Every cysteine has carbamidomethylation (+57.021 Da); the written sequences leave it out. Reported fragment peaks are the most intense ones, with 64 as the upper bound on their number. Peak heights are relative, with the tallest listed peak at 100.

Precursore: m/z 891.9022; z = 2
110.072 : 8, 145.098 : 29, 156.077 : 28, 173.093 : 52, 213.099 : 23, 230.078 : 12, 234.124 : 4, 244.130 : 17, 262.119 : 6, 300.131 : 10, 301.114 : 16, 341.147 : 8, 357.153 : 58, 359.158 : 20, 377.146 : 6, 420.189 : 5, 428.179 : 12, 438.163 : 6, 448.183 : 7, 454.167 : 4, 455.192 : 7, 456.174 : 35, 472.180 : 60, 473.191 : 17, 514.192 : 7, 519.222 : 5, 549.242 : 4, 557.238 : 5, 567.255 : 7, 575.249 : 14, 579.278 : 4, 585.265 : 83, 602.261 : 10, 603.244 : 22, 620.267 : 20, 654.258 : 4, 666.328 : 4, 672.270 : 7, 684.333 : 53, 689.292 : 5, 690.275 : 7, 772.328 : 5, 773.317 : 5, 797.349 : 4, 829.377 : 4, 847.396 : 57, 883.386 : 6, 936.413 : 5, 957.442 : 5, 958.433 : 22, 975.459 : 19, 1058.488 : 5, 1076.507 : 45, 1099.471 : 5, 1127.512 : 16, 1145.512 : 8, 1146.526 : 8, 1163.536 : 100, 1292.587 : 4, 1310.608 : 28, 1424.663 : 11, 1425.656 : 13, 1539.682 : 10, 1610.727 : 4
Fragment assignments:
m/z 156.08: y1
m/z 213.10: y2
m/z 300.13: y3
m/z 357.15: y4
m/z 472.18: y5
m/z 585.27: y6
m/z 684.33: y7
m/z 847.40: y8
m/z 975.46: y9
m/z 1076.51: y10
m/z 1163.54: y11
m/z 1310.61: y12
m/z 1424.66: y13
m/z 1539.68: y14
m/z 1610.73: y15
m/z 173.09: b2
m/z 244.13: b3
m/z 359.16: b4
m/z 620.27: b6
m/z 936.41: b9
m/z 1099.47: b10
m/z 454.17: y5-18
m/z 567.26: y6-18
m/z 666.33: y7-18
m/z 957.44: y9-18
m/z 958.43: y9-17
m/z 1058.49: y10-18
m/z 1292.59: y12-18
m/z 797.35: y15-17^2+
m/z 341.15: b4-18
m/z 455.19: b5-18
m/z 456.17: b5-17
m/z 602.26: b6-18
m/z 603.24: b6-17
m/z 689.29: b7-18
m/z 690.28: b7-17
m/z 145.10: a2
m/z 883.39: prec-17^2+
m/z 230.08: internal DN
m/z 234.12: internal NF-28
m/z 262.12: internal NF
m/z 301.11: internal ADN
m/z 377.15: internal DNF
m/z 448.18: internal ADNF
m/z 110.07: immonium H
m/z 1425.66: y13 isotope
Top hit: TAADNFSTQYVLDGSGH
ID confidence: 0.99
Mods: none
Elemental formula: C76H111N21O29
Calculated mass: 1781.7857 Da
Error: +2.3 ppm
Matched intensity: 88%
Cleavages seen: 15 of 16
Source protein: PMS1 protein homolog 1 (PMS1, P54277)
Location: 112-128
Order not fixed by the main ion series: T1-A2

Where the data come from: Taxonomy: Homo sapiens. Ions fragmented via HCD.